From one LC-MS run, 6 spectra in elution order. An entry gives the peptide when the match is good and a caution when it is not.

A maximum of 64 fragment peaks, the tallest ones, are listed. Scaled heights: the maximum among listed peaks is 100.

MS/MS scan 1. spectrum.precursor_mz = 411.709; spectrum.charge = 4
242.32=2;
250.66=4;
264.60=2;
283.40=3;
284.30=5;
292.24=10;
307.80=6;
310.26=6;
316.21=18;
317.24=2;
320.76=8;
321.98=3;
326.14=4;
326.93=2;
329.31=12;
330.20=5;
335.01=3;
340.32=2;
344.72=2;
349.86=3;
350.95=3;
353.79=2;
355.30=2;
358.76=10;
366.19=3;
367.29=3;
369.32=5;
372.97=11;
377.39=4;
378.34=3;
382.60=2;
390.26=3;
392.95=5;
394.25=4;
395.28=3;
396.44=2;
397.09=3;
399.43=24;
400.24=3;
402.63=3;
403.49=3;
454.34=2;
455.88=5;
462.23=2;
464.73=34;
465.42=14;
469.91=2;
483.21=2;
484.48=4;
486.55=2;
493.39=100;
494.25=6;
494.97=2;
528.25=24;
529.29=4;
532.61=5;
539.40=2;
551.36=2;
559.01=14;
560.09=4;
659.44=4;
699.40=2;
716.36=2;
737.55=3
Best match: VHYQMGLN(deam)HFVAAR
Conf.: high, 90%
Modified residues: deamidation on N8
Backbone bonds with an ion: 3 of 13
Ion assignments: y9++ at 493.39; y8++ at 464.73; b4+ at 528.25; y10++ at 559.01; y9+++ at 329.31; y10+++ at 372.97; b6++ at 358.76; b5+ at 659.44; b4+ isotope at 529.29

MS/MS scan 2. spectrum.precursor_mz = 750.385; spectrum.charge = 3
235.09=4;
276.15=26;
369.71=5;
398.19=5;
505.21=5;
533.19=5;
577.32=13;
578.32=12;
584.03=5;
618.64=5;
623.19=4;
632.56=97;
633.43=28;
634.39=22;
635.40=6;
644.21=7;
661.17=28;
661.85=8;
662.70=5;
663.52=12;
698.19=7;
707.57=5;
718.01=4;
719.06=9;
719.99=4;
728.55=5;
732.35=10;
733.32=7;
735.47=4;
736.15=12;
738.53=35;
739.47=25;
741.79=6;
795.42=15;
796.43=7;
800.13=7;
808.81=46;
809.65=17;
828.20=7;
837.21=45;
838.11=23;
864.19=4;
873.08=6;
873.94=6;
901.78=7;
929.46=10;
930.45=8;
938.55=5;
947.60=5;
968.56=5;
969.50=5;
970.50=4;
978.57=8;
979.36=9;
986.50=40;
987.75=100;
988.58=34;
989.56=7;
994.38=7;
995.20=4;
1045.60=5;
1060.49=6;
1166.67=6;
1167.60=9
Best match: VYGK(cam)EPPGTPPMTVPHLDTR
Conf.: very low, 35%
Alternatives: (cam)-VYGKEPPGTPPMTVPHLDTR (very low, 30%); VYGKE(cam)PPGTPPMTVPHLDTR (very low, 5%)
Ion assignments for the first candidate: b18++ at 987.75; y11++ at 632.56; y15++ at 808.81; y7+ at 837.21; b9+ at 986.50; y6+ at 738.53; y2+ at 276.15; y7+ isotope at 838.11; y16++ at 873.08; y10+ at 1166.67; y6++ at 369.71; b4+ at 505.21; b9-H2O+ at 968.56; y10++ at 584.03; y8+ at 938.55; a2+ at 235.09

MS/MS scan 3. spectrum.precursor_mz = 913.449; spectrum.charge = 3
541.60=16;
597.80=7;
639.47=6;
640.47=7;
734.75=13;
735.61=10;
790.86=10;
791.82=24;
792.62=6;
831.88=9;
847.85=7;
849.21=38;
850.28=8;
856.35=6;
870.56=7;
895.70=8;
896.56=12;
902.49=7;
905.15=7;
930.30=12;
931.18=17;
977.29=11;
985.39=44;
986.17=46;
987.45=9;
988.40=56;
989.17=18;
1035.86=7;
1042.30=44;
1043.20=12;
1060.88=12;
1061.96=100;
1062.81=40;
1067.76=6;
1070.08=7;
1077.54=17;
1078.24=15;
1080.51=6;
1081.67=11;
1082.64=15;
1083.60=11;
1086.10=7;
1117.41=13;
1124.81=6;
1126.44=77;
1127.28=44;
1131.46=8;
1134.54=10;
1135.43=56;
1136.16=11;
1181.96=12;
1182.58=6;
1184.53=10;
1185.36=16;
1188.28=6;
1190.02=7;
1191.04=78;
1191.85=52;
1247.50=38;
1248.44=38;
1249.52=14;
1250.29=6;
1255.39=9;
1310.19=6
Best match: MNIEEFDYDLPESLIAQ(deam)TPLKDR
Conf.: moderate, 80%
Ion assignments: y18++ at 1061.96; y20++ at 1191.04; y19++ at 1126.44; y17++ at 988.40; b8+ or y9+ at 1042.30; y15++ or b14++ at 849.21; y21++ at 1247.50; y14++ at 791.82; y13++ at 734.75; b15-H2O++ at 896.56; y21+++ at 831.88

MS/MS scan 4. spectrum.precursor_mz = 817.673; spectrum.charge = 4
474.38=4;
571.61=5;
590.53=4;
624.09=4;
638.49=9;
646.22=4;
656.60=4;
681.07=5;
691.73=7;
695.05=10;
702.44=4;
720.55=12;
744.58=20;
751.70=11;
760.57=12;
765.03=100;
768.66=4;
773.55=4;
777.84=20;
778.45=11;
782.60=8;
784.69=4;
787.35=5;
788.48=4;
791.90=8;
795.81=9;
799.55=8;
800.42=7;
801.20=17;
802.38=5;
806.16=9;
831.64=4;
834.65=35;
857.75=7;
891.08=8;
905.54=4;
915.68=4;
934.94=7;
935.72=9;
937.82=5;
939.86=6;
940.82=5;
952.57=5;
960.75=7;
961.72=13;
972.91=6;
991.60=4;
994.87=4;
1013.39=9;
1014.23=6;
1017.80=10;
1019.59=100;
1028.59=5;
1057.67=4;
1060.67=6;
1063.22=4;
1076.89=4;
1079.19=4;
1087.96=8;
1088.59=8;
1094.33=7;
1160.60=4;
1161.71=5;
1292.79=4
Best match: VIPFWTDHISQYLLDGQTVLVSAHGN(deam)SIR
Conf.: low, 45%
Alternatives: VIPFWTDHISQYLLDGQ(deam)TVLVSAHGNSIR (very low, 25%)
Ion assignments for the first candidate: y27+++ at 1019.59; y16++ at 834.65; y15++ at 777.84; b12++ or b6+ at 744.58; b13++ at 801.20; y14++ or y20+++ at 720.55; y17++ at 891.08; b23++ at 1292.79

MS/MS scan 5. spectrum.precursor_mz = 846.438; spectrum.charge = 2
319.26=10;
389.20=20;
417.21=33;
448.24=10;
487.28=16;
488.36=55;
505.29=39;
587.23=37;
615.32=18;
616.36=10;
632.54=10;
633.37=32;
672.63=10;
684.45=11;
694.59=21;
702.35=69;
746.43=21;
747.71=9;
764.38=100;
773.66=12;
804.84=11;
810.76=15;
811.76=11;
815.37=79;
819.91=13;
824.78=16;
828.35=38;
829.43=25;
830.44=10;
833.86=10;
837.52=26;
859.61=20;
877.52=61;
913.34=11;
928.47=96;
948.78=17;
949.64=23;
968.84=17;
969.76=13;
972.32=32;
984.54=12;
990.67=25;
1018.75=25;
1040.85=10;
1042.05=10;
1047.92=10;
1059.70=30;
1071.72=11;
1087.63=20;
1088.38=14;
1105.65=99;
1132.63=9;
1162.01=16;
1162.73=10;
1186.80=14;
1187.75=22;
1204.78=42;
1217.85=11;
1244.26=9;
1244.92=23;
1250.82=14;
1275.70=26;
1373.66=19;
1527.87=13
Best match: (+26)-LGGYAVDLLMQGETAK
Conf.: high, 90%
Modified residues: an acetaldehyde adduct on the N-terminus
Backbone bonds with an ion: 10 of 15
Ion assignments: y7+ at 764.38; y10+ at 1105.65; b9+ at 928.47; b8+ at 815.37; b7+ at 702.35; y8+ at 877.52; b5+ at 488.36; y11+ at 1204.78; y5+ at 505.29; b6+ at 587.23; b4+ at 417.21; y6+ at 633.37; b10+ at 1059.70; precursor-H2O++ at 837.52; y12+ at 1275.70; y9+ at 990.67; b11+ at 1187.75; y7-H2O+ at 746.43; a4+ at 389.20; y10-H2O+ at 1087.63; b13+ at 1373.66; y6-H2O+ at 615.32; b15-H2O+ at 1527.87; b7-H2O+ at 684.45; y3+ at 319.26; y4+ at 448.24

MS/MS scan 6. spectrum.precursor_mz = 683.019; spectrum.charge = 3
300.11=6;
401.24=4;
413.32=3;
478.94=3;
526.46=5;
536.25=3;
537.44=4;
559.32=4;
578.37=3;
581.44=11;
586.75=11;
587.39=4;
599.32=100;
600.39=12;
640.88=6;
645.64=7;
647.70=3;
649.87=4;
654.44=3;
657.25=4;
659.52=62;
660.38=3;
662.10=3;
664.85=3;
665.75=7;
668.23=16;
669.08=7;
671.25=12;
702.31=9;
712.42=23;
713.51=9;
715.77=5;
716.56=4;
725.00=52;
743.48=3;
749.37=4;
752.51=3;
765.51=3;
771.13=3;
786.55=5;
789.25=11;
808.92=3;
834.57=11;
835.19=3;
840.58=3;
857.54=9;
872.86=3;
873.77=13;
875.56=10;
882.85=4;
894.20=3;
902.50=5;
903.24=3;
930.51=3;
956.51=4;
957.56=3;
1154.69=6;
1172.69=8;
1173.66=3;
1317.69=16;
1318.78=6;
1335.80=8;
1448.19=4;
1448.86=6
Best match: (cam)-ILELMEAVDTYIPTPER
Conf.: moderate, 65%
Ion assignments: y5+ at 599.32; b11-H2O++ at 659.52; b12++ at 725.00; y6+ at 712.42; b11-H2O+ at 1317.69; b11++ at 668.23; y15-H2O++ at 873.77; y5+ isotope at 600.39; b10++ or y10-H2O++ at 586.75; y5-H2O+ at 581.44; y7+ at 875.56; y6+ isotope at 713.51; b7+ at 857.54; b10+ at 1172.69; b11+ at 1335.80; b12+ at 1448.86; b10-H2O+ at 1154.69; b11-H2O+ isotope at 1318.78; b4+ at 526.46; b6+ at 786.55; b8+ at 956.51; y3+ at 401.24; b3+ at 413.32; b8++ at 478.94

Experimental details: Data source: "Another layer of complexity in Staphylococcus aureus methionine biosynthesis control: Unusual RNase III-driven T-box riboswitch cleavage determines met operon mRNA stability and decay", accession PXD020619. Taxon: Staphylococcus aureus subsp. aureus str. Newman. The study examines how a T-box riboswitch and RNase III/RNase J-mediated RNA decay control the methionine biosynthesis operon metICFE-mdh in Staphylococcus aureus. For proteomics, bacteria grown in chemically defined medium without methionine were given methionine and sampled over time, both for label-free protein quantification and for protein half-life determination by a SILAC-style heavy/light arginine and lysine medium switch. The sample: strain: Newman; material: cells; medium: chemically defined medium without methionine; treatment: methionine addition after methionine deprivation; dose: 10 mM methionine; time: 240 min after methionine addition; method: Orbitrap Elite, label-free. Digested with trypsin. The technique used to fragment the peptides was CID. MS2 resolution: low (0.5 m/z tolerance).